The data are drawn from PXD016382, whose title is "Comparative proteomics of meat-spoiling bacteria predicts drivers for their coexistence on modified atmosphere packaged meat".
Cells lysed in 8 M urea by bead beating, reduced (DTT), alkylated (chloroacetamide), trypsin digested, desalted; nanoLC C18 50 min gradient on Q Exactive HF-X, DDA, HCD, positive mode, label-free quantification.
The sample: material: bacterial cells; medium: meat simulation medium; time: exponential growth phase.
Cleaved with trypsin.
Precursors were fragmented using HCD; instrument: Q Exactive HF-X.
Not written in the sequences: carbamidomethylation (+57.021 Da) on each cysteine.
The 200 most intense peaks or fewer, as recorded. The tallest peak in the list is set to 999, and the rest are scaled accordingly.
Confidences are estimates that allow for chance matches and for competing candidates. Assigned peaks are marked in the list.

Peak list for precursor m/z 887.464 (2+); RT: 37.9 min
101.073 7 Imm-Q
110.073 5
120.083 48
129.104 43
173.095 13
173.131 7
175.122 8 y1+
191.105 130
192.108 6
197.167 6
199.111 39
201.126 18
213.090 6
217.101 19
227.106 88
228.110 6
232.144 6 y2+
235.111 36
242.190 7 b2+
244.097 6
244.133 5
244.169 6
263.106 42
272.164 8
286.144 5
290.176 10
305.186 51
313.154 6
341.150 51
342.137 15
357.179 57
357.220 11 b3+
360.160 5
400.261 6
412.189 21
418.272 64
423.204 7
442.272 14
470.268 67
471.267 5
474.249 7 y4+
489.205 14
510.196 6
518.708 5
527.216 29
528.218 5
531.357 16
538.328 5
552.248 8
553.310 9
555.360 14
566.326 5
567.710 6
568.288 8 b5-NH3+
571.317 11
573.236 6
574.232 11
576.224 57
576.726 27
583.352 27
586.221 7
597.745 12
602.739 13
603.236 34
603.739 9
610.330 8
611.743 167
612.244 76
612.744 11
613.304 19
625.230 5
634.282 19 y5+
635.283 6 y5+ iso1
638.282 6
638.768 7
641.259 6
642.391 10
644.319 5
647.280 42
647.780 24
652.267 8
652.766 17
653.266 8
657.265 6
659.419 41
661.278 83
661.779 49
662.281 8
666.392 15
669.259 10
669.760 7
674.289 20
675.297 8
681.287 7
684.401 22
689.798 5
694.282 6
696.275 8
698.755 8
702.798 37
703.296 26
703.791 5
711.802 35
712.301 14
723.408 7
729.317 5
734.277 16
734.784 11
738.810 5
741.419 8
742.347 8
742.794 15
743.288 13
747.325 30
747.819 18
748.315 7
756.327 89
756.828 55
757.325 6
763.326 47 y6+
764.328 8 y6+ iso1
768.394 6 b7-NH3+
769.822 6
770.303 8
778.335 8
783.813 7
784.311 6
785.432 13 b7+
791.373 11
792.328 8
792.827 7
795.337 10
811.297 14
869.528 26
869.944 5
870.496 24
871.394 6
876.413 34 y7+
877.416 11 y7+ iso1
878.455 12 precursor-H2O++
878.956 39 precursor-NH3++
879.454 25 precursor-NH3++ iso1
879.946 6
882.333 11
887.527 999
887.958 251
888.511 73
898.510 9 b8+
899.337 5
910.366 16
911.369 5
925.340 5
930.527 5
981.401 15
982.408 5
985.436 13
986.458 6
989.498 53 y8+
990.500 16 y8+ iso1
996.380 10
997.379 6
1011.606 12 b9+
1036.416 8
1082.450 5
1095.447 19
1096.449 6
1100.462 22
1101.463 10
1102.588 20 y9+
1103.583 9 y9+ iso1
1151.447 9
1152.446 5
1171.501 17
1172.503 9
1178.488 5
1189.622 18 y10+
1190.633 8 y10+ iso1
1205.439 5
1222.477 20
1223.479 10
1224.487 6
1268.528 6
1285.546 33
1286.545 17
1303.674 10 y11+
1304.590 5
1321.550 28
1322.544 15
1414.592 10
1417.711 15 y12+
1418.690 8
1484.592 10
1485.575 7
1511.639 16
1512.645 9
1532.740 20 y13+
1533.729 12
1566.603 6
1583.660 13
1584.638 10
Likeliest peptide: KIDNNSILIECNQGR (highly likely)
Modifications: only the fixed ones
Molecular formula: C72H124N24O26S
Backbone bonds with an ion: 12 of 14
Source protein: Glycosyl transferase family 1 domain-containing protein (CNY62_04685, A0A1D2LXV5)
Position in protein: 28-42
Organism: Brochothrix thermosphacta
Order not shown by the fragments: K1-I2, N12-Q13